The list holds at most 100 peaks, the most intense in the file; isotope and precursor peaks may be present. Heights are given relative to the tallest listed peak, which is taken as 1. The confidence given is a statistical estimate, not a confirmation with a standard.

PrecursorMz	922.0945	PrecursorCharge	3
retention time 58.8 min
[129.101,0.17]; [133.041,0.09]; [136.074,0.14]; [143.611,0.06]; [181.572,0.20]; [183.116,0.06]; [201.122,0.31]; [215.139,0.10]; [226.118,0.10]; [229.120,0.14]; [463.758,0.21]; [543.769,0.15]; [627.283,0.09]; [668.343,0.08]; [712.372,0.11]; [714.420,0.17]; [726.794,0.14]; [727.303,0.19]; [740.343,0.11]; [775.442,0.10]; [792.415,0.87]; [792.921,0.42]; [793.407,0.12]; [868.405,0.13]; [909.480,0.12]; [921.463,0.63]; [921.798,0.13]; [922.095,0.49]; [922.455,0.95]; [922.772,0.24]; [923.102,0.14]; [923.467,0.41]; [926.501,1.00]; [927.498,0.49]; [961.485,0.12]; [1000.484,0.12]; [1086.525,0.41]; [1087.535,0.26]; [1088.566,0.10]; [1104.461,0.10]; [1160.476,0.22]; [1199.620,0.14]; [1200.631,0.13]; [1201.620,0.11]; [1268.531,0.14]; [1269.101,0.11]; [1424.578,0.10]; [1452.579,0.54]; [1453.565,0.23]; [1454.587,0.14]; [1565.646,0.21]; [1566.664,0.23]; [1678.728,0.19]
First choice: DLSDEAERDEYELLC(cam)PDNTRKPV
Estimated probability: 90%
Other contenders: n/a
Modified residues: carbamidomethylation on C15
Chemical formula: C115H182N32O45S
Error: -1.5 ppm
Matched intensity: 47%
Backbone bonds with an ion: 8 of 22
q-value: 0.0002
Protein match: Lactotransferrin (LTF, P02788)
Organism: Homo sapiens
Residues whose order the peaks leave open: D1-L2, S3-E10, Y11-E12, P16-D17, N18-K21, P22-V23
Interpreted peaks: 215.139 [y2]; 714.420 [y6]; 926.501 [y8]; 463.758 [y8 2+]; 1086.525 [y9]; 543.769 [y9 2+]; 1199.620 [y10]; 229.120 [b2]; 1160.476 [b10]; 1452.579 [b12]; 726.794 [b12 2+]; 1565.646 [b13]; 1678.728 [b14]; 909.480 [y8-NH3]; 712.372 [y12-H2O 2+]; 201.122 [a2]; 1424.578 [a12]; 922.095 [precursor 3+]; 133.041 [imm(C(cam))]; 136.074 [imm(Y)]; 927.498 [y8 M+1]; 1087.535 [y9 M+1]; 1200.631 [y10 M+1]

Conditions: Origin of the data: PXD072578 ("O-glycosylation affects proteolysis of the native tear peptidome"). Sampled organism(s): Homo sapiens. Sample details: material: tear fluid; extract: endogenous peptides (10 kDa filtrate). Enzyme field: none; sample not digested. Instrument = Orbitrap Eclipse; fragmentation = HCD.